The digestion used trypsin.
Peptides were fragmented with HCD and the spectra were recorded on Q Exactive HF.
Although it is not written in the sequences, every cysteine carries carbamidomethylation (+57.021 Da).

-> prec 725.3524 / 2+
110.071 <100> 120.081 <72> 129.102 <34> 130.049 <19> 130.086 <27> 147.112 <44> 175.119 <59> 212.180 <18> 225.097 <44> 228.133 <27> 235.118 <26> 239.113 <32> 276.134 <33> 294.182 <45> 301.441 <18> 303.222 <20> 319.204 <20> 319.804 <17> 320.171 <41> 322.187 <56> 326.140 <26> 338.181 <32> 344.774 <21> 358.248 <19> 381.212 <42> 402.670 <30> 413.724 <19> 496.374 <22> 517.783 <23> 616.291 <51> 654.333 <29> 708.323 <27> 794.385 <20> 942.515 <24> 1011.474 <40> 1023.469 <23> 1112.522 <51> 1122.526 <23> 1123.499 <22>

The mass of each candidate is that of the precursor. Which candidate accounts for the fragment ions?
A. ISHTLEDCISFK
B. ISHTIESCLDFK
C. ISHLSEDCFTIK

Answer: A, ISHTLEDCISFK.

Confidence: 99%
Explained peaks: 110.071 = imm H, 120.081 = imm F, 129.102 = y1-H2O, 130.086 = y1-NH3, 147.112 = y1, 225.097 = SH internal, 239.113 = HT internal, 294.182 = y2, 320.171 = b3-H2O, 338.181 = b3, 381.212 = y3, 616.291 = y10-H2O++, 654.333 = y5, 1011.474 = y8, 1112.522 = y9